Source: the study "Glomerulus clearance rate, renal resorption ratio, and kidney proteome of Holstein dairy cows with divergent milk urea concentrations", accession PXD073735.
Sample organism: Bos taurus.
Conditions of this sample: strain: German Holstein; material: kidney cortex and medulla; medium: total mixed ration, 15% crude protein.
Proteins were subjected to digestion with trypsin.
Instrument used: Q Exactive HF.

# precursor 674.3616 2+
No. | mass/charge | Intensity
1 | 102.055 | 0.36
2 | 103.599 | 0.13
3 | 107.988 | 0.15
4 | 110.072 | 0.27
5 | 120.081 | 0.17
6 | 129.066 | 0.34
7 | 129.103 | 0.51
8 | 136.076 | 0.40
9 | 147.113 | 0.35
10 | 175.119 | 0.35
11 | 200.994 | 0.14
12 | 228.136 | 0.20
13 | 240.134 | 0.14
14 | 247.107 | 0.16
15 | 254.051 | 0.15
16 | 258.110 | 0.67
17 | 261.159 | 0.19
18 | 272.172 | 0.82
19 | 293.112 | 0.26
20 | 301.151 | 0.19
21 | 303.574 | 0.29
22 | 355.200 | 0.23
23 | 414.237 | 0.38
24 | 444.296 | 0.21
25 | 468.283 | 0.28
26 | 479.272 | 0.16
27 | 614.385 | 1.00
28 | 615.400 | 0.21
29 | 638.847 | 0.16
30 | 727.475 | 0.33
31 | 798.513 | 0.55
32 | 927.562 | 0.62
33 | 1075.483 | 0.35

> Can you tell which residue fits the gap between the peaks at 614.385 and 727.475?
The separation is 113.090, consistent with leucine or isoleucine (L/I) at residue mass 113.084.

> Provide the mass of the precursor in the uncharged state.
Applying (m/z − 1.00728) × 2 yields 1346.709 Da.

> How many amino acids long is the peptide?
12 residues in total.

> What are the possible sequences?
AGEYEALPEKLK
Conf.: 99%
Other possibilities: none

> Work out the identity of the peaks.
y5 614.385, b3 258.110, y8 927.562, y7 798.513, y1-H2O 129.103, imm. Y 136.076, imm. E 102.055, y1 147.113, b2 129.066, y6 727.475, internal LPEK 468.283, internal EY 293.112, internal PEK 355.200, y11++ 638.847